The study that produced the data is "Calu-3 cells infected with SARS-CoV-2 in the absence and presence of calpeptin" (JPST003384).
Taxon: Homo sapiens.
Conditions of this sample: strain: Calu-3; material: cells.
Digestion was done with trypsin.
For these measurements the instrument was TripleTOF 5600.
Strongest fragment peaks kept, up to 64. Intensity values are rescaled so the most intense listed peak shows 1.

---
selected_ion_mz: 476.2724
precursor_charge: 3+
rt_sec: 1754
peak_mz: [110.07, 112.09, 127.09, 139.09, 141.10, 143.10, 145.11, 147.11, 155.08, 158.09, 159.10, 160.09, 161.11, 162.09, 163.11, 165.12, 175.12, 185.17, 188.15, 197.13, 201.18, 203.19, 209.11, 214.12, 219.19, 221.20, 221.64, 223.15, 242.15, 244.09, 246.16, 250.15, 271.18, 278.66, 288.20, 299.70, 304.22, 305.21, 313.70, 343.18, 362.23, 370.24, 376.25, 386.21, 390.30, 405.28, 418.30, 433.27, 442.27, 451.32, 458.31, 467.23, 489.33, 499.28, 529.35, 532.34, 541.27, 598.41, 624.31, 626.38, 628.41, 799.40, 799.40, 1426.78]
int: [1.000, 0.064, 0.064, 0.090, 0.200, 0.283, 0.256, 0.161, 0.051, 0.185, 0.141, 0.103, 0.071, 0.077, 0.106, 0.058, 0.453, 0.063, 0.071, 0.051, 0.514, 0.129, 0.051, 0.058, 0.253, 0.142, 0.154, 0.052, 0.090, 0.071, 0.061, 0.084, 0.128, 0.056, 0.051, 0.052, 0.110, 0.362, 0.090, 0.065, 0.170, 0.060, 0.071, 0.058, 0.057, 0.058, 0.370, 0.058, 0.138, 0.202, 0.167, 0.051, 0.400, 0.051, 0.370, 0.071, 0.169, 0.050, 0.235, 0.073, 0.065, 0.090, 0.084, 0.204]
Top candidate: (+304.21)-HGGENVAAVLR 0.99
Elemental formula: C54[13C]7H103N20[15N]O18; Intensity explained: 37%; Bond coverage: 9 of 10; Source protein: 2-hydroxyacyl-CoA lyase 2 (ILVBL, A1L0T0); Residues the ladder does not order: A8-V9
Identified fragments:
175.12 → y1
288.20 → y2
458.31 → y4
529.35 → y5
628.41 → y6
442.27 → b1
221.64 → b1²⁺
250.15 → b2²⁺
278.66 → b3²⁺
343.18 → b4²⁺
799.40 → b5
158.09 → y1-NH3
271.18 → y2-NH3
242.15 → int(VAA)
244.09 → int(GGE)
110.07 → imm. H
305.21 → cleaved tag